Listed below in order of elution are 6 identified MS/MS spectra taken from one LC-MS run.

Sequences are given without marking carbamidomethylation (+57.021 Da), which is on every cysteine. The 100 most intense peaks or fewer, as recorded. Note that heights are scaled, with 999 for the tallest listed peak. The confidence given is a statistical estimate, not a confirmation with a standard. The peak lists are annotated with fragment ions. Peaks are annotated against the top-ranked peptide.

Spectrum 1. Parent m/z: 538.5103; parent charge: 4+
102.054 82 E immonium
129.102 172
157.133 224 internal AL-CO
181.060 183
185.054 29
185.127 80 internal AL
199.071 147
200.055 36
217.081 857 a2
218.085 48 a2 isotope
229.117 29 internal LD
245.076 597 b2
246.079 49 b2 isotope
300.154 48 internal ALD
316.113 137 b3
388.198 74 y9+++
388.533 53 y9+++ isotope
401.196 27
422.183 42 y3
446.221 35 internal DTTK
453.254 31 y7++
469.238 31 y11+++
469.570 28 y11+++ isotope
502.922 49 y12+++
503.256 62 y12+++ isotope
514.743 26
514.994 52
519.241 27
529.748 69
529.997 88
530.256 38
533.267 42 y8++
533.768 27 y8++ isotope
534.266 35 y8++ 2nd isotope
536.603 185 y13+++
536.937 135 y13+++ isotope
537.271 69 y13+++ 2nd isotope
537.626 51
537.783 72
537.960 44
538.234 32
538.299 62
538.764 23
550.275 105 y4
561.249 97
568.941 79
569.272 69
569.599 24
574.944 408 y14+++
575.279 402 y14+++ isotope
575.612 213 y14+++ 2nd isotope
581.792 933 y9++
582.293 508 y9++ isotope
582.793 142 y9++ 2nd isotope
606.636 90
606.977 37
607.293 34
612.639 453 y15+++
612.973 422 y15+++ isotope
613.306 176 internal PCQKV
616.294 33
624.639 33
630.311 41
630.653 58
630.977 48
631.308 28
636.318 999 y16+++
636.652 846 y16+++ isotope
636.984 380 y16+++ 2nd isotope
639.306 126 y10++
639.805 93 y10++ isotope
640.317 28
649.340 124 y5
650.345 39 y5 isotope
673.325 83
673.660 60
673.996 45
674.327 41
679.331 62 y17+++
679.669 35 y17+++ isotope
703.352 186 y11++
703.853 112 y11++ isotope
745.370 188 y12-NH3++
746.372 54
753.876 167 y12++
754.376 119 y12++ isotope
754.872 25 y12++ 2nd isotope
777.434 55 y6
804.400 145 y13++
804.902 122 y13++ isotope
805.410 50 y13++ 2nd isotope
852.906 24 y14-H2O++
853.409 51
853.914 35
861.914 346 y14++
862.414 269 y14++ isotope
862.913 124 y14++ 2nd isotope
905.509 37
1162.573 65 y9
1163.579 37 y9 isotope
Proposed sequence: DEALDTTKDPCQKVKCSR - 0.99
Precursor mass error: +1.2 ppm

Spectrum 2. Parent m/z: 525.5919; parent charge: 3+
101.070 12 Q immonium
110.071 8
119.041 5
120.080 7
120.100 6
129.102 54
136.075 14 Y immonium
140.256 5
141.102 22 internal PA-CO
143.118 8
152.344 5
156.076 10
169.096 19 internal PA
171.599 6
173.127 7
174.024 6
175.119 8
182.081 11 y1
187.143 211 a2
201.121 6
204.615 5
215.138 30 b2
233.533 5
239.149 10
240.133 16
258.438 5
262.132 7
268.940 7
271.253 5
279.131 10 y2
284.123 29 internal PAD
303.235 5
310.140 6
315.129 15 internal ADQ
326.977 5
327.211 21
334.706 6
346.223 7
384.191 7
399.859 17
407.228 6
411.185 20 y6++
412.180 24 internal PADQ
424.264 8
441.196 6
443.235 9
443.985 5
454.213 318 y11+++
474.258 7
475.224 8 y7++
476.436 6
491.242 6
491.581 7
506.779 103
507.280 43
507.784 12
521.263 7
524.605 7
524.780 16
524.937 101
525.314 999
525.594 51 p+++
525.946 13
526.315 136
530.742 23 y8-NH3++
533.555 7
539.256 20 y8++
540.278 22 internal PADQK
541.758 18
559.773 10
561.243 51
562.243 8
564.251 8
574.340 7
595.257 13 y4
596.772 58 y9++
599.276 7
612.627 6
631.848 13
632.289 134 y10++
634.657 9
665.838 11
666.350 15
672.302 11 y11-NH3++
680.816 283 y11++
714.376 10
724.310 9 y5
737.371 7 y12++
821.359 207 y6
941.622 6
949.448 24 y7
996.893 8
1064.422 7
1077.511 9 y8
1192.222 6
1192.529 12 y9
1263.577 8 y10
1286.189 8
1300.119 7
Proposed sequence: TLPADQKPECRPY - 0.99
Precursor mass error: -1.3 ppm

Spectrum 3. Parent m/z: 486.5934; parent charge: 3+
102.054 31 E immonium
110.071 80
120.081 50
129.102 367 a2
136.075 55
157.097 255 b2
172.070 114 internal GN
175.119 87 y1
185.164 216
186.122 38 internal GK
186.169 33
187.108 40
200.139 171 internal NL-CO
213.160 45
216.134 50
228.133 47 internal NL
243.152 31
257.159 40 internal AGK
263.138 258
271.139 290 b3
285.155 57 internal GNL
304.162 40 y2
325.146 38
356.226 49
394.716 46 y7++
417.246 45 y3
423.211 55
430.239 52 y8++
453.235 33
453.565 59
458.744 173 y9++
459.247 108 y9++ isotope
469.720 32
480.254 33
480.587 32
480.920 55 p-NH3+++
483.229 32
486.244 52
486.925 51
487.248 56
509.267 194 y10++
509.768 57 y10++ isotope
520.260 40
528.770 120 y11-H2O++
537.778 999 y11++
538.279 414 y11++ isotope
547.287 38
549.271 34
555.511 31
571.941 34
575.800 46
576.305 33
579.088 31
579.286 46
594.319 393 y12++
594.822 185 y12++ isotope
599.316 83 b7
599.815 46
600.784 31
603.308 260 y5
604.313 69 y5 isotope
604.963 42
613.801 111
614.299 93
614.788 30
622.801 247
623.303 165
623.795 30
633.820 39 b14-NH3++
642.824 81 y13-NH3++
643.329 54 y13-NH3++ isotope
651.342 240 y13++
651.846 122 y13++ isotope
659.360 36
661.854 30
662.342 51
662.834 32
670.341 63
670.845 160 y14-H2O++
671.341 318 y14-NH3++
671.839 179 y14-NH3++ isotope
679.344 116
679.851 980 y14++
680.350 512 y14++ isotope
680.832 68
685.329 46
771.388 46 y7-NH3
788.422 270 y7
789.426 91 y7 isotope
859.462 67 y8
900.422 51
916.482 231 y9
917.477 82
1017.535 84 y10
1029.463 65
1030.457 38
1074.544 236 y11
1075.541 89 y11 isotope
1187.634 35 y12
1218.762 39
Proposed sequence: VGNLGTGAGKGELER - 0.99
Precursor mass error: -3.4 ppm

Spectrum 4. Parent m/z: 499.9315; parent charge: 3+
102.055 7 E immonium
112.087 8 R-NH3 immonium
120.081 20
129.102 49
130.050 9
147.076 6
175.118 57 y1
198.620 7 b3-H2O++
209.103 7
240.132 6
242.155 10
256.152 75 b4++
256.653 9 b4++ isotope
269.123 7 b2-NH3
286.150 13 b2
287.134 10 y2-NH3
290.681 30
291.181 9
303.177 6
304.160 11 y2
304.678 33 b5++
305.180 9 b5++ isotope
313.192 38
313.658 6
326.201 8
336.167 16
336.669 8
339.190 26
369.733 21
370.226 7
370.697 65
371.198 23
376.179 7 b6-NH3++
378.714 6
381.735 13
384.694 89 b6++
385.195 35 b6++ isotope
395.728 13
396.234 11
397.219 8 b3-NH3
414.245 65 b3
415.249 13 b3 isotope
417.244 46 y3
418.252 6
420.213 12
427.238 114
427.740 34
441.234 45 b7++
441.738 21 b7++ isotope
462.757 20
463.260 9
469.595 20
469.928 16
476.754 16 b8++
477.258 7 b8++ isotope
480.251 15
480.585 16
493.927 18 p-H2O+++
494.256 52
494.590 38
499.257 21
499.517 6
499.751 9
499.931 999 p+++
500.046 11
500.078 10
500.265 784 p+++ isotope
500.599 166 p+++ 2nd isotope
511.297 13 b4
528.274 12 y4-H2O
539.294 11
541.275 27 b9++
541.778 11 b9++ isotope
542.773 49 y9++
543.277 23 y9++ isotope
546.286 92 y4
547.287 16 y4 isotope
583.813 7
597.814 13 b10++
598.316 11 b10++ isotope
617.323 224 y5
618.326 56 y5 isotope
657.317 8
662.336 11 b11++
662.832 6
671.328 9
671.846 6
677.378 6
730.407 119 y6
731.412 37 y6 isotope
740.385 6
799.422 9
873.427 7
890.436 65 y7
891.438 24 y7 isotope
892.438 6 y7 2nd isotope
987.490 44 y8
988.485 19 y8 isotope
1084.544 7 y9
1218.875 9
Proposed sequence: REKPPCLAELER - 0.99
Precursor mass error: -2.9 ppm

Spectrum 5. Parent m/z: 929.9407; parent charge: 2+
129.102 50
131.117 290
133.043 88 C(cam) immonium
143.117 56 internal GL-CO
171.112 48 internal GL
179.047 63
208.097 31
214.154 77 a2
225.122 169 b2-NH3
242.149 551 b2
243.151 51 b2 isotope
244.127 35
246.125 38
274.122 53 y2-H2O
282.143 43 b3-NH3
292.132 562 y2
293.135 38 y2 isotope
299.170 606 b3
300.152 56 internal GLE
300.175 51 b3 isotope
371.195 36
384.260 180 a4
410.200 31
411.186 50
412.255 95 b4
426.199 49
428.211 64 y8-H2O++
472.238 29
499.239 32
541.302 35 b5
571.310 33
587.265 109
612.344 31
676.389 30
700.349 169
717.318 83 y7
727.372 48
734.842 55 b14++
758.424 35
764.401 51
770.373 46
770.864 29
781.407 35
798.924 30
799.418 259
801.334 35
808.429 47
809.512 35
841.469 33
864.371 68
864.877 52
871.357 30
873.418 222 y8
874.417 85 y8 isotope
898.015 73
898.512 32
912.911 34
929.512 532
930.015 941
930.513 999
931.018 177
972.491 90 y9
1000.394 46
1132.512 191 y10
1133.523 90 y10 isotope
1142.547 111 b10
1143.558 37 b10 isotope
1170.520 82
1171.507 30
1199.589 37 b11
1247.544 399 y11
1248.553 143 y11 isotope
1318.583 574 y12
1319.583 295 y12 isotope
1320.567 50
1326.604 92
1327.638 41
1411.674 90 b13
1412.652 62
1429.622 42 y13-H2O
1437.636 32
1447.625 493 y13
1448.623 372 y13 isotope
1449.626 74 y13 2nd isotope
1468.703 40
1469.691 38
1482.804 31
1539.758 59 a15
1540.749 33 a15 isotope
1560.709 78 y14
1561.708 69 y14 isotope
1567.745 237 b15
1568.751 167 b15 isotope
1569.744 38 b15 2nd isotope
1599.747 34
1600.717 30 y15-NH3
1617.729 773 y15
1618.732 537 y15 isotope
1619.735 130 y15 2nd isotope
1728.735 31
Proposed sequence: LQGLEADCVRGPDGVCL - 0.99
Precursor mass error: -2.4 ppm

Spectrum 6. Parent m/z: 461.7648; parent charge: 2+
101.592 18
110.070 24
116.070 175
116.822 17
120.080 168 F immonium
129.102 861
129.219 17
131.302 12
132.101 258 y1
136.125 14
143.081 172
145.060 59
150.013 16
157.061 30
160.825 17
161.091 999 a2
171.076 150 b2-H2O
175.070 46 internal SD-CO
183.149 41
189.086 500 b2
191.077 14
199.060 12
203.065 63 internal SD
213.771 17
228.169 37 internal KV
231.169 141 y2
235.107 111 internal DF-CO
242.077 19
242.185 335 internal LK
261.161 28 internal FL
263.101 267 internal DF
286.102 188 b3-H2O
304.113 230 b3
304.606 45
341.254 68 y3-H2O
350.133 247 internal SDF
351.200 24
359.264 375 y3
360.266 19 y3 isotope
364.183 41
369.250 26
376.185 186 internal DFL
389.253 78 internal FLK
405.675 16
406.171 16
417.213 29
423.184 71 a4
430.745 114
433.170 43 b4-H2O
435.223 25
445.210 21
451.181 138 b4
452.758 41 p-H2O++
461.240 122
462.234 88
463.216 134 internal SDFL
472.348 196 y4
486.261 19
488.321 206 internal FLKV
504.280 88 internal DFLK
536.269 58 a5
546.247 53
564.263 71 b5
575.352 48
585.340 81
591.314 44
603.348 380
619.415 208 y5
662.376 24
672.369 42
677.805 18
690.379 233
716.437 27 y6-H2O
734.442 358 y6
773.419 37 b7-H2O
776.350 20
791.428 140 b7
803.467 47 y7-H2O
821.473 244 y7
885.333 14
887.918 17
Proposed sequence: TSDFLKVL - 0.99
Precursor mass error: -2.3 ppm

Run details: The sample comes from Homo sapiens. The peptide ions were fragmented by HCD.